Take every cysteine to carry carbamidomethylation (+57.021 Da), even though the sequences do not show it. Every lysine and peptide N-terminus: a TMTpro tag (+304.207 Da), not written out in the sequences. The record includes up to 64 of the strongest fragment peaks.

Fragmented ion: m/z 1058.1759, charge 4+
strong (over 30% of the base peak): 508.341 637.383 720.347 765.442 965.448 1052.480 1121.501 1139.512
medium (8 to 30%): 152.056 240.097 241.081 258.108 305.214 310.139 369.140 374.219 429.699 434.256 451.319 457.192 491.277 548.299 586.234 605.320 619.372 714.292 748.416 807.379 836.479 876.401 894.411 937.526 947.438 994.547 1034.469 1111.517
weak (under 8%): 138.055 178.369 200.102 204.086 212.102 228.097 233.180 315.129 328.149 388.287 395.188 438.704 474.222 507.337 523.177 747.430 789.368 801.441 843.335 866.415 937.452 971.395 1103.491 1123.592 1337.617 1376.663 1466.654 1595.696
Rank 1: EGGGDSSASSPTEEEQEQGEMS(+79.97)ACS(+79.97)DEGTAQEGK
Estimated confidence: near certain
Modifications: phosphorylation on S22 and phosphorylation on S25 | Chemical formula: C147[13C]14H257N41[15N]4O79P2S2 | Calculated monoisotopic mass: 4228.6744 Da | Precursor error: +0.0 ppm | Intensity explained: 84% | Cleavages seen: 21 of 33 | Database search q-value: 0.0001 | Protein: MARCKS-related protein (Marcksl1, P28667) | Residues: 111-144 | Measured neutral mass: 4228.674 Da | Residues whose order the peaks leave open: P11-T12, E15-D26
Peak labels: int(AQ) 200.102 | int(EQ-H2O) 240.097 | int(EQ) 258.108 | whole tag 305.214 | int(PTE-H2O) 310.139 | int(EQG) 315.129 | int(PTE) 328.149 | y4-H2O++ 374.219 | b1+ 434.256 | y1+ 451.319 | int(PTEE) 457.192 | b2+ 491.277 | y2+ 508.341 | b3+ 548.299 | int(PTEEE) 586.234 | b4+ 605.320 | y3-H2O+ 619.372 | y3+ 637.383 | int(PTEEEQ) 714.292 | b5+ 720.347 | y4-H2O+ 747.430 | y4-NH3+ 748.416 | y4+ 765.442 | b6-H2O+ 789.368 | b6+ 807.379 | y5+ 836.479 | a7+ 866.415 | b7-H2O+ 876.401 | b7+ 894.411 | a8+ 937.452 | y6+ 937.526 | b8-H2O+ 947.438 | b8+ 965.448 | y7+ 994.547 | b9-H2O+ 1034.469 | b9+ 1052.480 | a10+ 1111.517 | b10-H2O+ 1121.501 | y8+ 1123.592 | b10+ 1139.512 | b12+ 1337.617 | b13+ 1466.654 | b14+ 1595.696

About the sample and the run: In terms of species, the sample is from Mus musculus. Sample conditions: material: pancreas tissue; extract: phosphopeptide enrichment (Fe-NTA). Protease used: trypsin. Instrument used: Orbitrap Fusion Lumos. Fragmentation used: HCD.